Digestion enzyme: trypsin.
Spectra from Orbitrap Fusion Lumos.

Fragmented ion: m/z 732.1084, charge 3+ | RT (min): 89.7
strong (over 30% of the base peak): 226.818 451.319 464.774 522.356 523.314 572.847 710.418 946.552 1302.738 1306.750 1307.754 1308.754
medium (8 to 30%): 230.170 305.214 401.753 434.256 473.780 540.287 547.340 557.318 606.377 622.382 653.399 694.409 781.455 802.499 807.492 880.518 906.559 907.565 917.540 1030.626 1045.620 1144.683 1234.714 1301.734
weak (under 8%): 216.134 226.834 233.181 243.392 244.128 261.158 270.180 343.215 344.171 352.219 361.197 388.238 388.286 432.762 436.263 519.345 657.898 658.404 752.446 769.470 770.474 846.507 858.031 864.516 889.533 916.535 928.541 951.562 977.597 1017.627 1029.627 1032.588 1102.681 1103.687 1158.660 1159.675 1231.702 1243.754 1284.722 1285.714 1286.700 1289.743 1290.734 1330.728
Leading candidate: [TMTpro]-TLSPVSGVVVAVAGMAK[TMTpro] [50%]; [TMTpro]-TISPVSGVVVAVAGMAK[TMTpro] [50%]
Leucine and isoleucine cannot be told apart here.
Ions assigned under the best match:
710.418 y4
451.319 y1
946.552 b7
522.356 y2
781.455 y5
1045.620 b8
606.377 b3
802.499 b5
653.399 y3
305.214 tag ion
880.518 y6
1144.683 b9
519.345 b2
951.562 y7
889.533 b6
270.180 VVA internal
244.128 VSG internal
928.541 b7-H2O
1017.627 a8
1243.754 b10
Likely also present: [TMTpro]-ELFIVPVWR, charge 2, m/z 731.94; its peaks: y2 361.197, b2 547.340, y4 557.318, b3 694.409, y6 769.470, b4 807.492, b5 906.559, y7 916.535, y8 1029.627, b7 1102.681